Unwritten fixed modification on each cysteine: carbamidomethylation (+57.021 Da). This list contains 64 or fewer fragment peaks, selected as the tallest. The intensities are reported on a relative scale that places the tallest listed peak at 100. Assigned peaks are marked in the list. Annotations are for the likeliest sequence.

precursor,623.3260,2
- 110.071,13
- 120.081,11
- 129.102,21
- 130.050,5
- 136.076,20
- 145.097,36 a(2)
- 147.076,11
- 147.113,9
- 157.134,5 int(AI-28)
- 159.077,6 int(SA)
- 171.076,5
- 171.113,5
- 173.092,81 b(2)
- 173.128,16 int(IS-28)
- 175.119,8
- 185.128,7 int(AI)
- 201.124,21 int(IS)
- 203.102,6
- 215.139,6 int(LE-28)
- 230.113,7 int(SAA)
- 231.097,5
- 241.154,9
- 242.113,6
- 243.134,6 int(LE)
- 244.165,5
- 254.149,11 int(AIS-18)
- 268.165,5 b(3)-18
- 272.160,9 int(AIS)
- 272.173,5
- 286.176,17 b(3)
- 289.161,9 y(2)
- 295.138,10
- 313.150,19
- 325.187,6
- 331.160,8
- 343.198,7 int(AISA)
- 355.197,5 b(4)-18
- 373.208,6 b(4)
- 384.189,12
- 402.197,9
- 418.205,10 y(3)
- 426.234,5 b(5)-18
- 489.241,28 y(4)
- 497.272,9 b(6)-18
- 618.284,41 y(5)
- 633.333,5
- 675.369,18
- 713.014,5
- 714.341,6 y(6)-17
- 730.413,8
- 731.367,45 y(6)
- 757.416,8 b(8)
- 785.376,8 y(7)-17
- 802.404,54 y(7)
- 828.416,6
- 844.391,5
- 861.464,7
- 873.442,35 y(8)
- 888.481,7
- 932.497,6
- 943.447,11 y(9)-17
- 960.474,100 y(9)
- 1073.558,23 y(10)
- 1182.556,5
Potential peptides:
- TAISAALEAERN	99%
Formula: C51H88N16O20 | Monoisotopic mass: 1244.6361 Da | Intensity explained: 69% | Bond coverage: 9 of 11 | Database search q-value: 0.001 | Protein's organism: Phaffia rhodozyma | Observed mass: 1244.637 Da | Specificity: one end was not made by the enzyme | Residues whose order the peaks leave open: T1-A2, R11-N12

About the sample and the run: Species sampled: Phaffia rhodozyma. Recorded for this sample: strain: CBS 6938; genotype: wild type; material: cells; time: 12 h culture; extract: K-ε-GG ubiquitin remnant peptide enrichment. Proteolytic enzyme: trypsin. The peptide ions were fragmented by HCD; the mass spectrometer was Q Exactive HF-X.